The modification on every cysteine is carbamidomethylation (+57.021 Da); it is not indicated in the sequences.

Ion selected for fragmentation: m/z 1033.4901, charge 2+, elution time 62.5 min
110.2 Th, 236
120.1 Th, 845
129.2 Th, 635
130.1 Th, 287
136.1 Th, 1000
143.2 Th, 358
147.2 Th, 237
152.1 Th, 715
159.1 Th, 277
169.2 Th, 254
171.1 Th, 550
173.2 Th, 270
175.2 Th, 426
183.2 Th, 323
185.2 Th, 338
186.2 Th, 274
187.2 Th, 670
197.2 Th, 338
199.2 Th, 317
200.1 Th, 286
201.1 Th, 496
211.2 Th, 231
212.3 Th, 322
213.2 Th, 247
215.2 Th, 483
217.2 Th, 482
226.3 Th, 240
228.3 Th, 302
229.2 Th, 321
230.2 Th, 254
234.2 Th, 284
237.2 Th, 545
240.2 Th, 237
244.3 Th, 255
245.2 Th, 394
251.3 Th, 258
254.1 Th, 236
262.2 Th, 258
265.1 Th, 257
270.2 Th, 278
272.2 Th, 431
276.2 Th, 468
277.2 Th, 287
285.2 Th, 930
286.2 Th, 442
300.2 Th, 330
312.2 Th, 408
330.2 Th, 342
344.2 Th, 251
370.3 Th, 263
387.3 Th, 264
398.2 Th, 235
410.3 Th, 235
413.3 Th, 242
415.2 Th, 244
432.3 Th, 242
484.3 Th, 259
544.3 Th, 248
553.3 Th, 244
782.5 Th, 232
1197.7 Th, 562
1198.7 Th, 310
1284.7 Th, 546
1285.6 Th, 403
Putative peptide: TYMDTAVSPFYFVSNAPR
Estimated confidence: 90%
Modified residues: none
Formula: C95H136N22O28S
Error: +2.0 ppm
Explained intensity: 26%
Bond coverage: 6 of 17
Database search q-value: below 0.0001
Species: Escherichia coli
Order not fixed by the main ion series: T1-Y2, M3-V7, P9-V13, S14-A16
Matched peaks: 136.1 (Y immonium), 120.1 (F immonium), 1197.7 (y10), 1284.7 (y11), 237.2 (a2), 272.2 (y2), 175.2 (y1), 1285.6 (y11 13C), 1198.7 (y10 13C), 265.1 (b2), 544.3 (y5), 254.1 (y2-H2O), 782.5 (b7)

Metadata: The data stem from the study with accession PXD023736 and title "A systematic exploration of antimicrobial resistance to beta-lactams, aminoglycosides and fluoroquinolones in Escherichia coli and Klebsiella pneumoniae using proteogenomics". Organism of origin: Escherichia coli. Recorded for this sample: material: cell pellet; medium: Mueller-Hinton II broth; time: overnight culture. For digestion, trypsin was used. The instrument in this experiment was Orbitrap Fusion Lumos; ions were fragmented by HCD. Fragments were measured at unit resolution, so match them within 0.5 m/z.